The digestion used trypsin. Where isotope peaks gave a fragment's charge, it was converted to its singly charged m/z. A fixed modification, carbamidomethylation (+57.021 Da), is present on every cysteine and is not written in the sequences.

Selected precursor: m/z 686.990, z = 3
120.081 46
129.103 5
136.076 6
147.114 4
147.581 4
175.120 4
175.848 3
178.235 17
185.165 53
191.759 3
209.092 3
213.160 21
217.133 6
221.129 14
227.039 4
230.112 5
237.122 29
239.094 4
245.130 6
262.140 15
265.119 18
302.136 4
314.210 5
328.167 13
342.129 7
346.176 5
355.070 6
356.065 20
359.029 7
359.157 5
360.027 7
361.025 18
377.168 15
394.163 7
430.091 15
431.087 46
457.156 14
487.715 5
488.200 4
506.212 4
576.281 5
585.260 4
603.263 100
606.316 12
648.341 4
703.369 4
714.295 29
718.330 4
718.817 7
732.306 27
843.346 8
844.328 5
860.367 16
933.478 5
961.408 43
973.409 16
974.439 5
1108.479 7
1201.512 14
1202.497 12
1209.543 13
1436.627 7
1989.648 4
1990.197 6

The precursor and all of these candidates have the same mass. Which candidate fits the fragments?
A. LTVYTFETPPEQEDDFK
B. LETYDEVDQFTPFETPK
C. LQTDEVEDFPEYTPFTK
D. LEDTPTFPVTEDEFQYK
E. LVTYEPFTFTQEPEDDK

The answer is E. Matching the b and y ions to the spectrum gives 3 for A, 1 for B, 1 for C, 1 for D and 15 for E.

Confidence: 99%
Matched peaks:
147.11 y1
262.14 y2
377.17 y3
506.21 y4
603.26 y5
302.14 y5++
732.31 y6
860.37 y7
961.41 y8
1108.48 y9
1209.54 y10
213.16 b2
314.21 b3
606.32 b5
703.37 b6
129.10 y1-H2O
359.16 y3-H2O
488.20 y4-H2O
585.26 y5-H2O
714.30 y6-H2O
843.35 y7-NH3
1436.63 y12-NH3
718.33 y12-H2O++
718.82 y12-NH3++
933.48 b8-H2O
185.17 a2
217.13 int PF-CO
230.11 int TQ
237.12 int TY-CO
245.13 int PF
265.12 int TY
328.17 int PFT-H2O
342.13 int PED
346.18 int PFT
394.16 int TYE
457.16 int PEDD
120.08 imm(F)
136.08 imm(Y)